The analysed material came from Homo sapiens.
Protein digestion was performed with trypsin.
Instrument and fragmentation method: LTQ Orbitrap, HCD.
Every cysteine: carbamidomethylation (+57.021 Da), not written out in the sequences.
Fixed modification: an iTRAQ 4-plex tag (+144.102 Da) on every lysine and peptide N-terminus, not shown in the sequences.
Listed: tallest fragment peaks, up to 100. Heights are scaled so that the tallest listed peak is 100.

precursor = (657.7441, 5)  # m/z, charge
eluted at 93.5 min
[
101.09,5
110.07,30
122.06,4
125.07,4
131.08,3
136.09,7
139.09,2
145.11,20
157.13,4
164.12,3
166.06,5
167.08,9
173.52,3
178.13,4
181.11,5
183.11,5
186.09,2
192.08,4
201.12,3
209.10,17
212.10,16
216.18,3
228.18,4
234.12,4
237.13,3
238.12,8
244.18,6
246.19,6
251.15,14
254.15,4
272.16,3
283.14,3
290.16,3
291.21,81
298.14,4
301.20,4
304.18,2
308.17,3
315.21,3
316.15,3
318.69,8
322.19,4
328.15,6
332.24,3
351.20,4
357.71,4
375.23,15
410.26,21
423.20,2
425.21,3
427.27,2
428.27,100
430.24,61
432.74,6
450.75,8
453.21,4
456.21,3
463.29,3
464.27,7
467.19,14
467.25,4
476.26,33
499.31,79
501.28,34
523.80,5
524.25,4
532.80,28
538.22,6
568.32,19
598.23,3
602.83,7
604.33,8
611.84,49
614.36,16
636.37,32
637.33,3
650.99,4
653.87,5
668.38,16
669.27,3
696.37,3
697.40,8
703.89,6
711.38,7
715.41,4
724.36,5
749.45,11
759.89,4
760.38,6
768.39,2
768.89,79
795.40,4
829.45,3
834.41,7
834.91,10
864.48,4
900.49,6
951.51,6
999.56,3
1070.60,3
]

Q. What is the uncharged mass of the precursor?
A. Applying (m/z − 1.00728) × 5 yields 3283.684 Da.

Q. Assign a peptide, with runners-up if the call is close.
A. VADALTNAVAHVDDMPNALSALSDLHAHK - high

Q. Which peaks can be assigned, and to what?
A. 110.07 Imm-H, 145.11 tag ion, 181.11 int AH-CO, 183.11 int LS-H2O, 186.09 int NA, 201.12 int LS, 209.10 int AH, 212.10 int PN, 216.18 a(1), 237.13 int HV, 244.18 b(1), 251.15 int LH, 254.15 int ALS-H2O, 272.16 int ALS, 283.14 int PNA, 291.21 y(1), 298.14 int LSD-H2O, 308.17 int VAH, 315.21 b(2), 316.15 int LSD, 318.69 y(4)++, 322.19 int LHA, 375.23 y(5)++, 410.26 y(2)-H2O, 423.20 int AHVD, 428.27 y(2), 430.24 b(3), 432.74 y(6)++, 453.21 int SDLH, 467.19 int HVDD, 467.25 y(7)-H2O++, 476.26 y(7)++, 499.31 y(3), 501.28 b(4), 523.80 y(8)-H2O++, 532.80 y(8)++, 568.32 y(9)++, 602.83 y(10)-H2O++, 604.33 b(11)++, 611.84 y(10)++, 614.36 b(5), 636.37 y(4), 653.87 b(12)++, 668.38 y(11)++, 697.40 b(6)-H2O, 703.89 y(12)++, 711.38 b(13)++, 715.41 b(6), 749.45 y(5), 759.89 b(14)-H2O++, 760.38 b(14)-NH3++, 768.89 b(14)++, 829.45 b(7), 834.41 b(15)++, 834.91 b(15)++ isotope, 864.48 y(6), 900.49 b(8), 951.51 y(7), 999.56 b(9), 1070.60 b(10)